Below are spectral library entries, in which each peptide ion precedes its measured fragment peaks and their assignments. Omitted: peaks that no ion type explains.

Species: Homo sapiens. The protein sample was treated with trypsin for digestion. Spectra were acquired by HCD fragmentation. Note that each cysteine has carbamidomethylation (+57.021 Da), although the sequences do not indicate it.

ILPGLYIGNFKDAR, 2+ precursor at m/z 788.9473
pic 675.863 / 100 [y12^2+]; pic 246.157 / 41 [y2];
pic 807.412 / 30 [y7]; pic 920.497 / 22 [y8];
pic 1083.561 / 19 [y9]; pic 1350.722 / 18 [y12];
pic 268.166 / 16 [int(LPG)]; pic 431.230 / 14 [int(PGLY)];
pic 199.181 / 13 [a2]; pic 155.082 / 10 [int(PG)];
pic 544.315 / 7 [int(PGLYI)]; pic 227.176 / 7 [b2];
pic 732.410 / 6 [y13^2+]; pic 667.355 / 5 [y12-NH3^2+];
pic 1253.670 / 4 [y11]; pic 750.388 / 4 [y6];
pic 381.251 / 4 [b4]; pic 175.119 / 4 [y1];
pic 598.826 / 4 [y10^2+]; pic 627.335 / 4 [y11^2+];
pic 136.076 / 3 [immonium Y]; pic 542.282 / 3 [y9^2+];
pic 361.184 / 3 [y3]; pic 657.401 / 2 [b6];
pic 1196.650 / 2 [y10]; pic 636.348 / 2 [y5]
Confidence in the match: confident, 99%